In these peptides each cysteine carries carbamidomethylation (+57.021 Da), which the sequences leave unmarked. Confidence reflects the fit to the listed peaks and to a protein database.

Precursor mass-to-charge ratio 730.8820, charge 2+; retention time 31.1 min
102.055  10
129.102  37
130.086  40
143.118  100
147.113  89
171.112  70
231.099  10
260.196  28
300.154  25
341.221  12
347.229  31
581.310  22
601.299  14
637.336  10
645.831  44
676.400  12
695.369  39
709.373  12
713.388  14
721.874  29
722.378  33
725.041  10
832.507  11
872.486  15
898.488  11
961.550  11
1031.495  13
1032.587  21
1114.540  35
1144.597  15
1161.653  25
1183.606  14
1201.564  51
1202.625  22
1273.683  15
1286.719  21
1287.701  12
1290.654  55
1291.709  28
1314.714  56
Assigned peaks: 147.113: y1 +K, 260.196: y2 +L, 347.229: y3 +S, 676.400: y6 +LSE, 961.550: y8 +ER, 1032.587: y9 +A, 581.310: y10++ +E, 1290.654: y11 +E, 645.831: y11++, 695.369: y12++ +V, 171.112: b2 +AV, 300.154: b3 +E, 1114.540: b10, 1201.564: b11 +S, 601.299: b11++, 129.102: y1-H2O, 130.086: y1-NH3, 1144.597: y10-NH3, 143.118: a2, 721.874: precursor-H2O++, 722.378: precursor-NH3++, 102.055: imm E
ID: AVEEAERLSESLK (99%)
Mods: none
Molecular formula: C61H105N17O24
Calculated mass: 1459.7518 Da
Mass error: -1.6 ppm
Protein match: Ubiquitin carboxyl-terminal hydrolase 8 (USP8, P40818)
Organism: Homo sapiens
Precursor neutral mass: 1459.749 Da

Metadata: The sample was taken from Homo sapiens. Digested with trypsin. Precursor fragmentation: HCD.